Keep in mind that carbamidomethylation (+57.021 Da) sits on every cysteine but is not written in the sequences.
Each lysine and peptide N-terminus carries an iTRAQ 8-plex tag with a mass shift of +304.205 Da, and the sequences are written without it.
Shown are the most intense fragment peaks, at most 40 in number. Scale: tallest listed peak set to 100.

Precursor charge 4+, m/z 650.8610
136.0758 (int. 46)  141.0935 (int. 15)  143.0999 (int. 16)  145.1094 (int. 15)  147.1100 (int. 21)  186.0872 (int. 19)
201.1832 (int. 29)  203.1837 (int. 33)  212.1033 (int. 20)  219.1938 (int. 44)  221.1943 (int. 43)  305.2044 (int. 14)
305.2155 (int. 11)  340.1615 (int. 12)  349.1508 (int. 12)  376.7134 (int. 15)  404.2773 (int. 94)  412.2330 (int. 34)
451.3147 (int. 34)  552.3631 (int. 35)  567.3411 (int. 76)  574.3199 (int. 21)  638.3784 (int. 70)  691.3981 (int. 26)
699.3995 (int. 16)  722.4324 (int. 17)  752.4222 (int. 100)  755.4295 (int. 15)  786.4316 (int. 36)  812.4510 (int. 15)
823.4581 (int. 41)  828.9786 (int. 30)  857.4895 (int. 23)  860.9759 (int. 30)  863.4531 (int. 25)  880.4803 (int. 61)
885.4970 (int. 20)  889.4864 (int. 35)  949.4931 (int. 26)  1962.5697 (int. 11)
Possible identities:
1) VYANAGPNQKYSM(+15.99)TK (99%)
Modified residues: oxidation on M13 | Share of listed intensity explained: 77% | Cleavages seen: 14 of 14 | Measured neutral mass: 2599.415 Da
Assigned peaks:
m/z 451.3147: y1
m/z 552.3631: y2
m/z 699.3995: y3
m/z 786.4316: y4
m/z 949.4931: y5
m/z 691.3981: y6++
m/z 755.4295: y7++
m/z 812.4510: y8++
m/z 860.9759: y9++
m/z 574.3199: y9+++
m/z 889.4864: y10++
m/z 404.2773: b1
m/z 567.3411: b2
m/z 638.3784: b3
m/z 752.4222: b4
m/z 823.4581: b5
m/z 880.4803: b6
m/z 722.4324: y4-CH4SO
m/z 885.4970: y5-CH4SO
m/z 828.9786: y9-CH4SO++
m/z 857.4895: y10-CH4SO++
m/z 863.4531: b6-NH3
m/z 186.0872: internal AN
m/z 212.1033: internal PN
m/z 340.1615: internal PNQ
m/z 349.1508: internal YAN
m/z 136.0758: immonium Y
m/z 305.2155: whole tag

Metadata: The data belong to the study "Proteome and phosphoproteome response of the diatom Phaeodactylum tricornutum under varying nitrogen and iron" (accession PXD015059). The origin of the sample is Phaeodactylum tricornutum. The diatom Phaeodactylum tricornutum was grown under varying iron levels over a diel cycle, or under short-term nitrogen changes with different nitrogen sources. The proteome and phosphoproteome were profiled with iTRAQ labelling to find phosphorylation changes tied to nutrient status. Experimental condition: material: cells; fraction: fraction 1. Instrument of acquisition: LTQ Orbitrap Velos.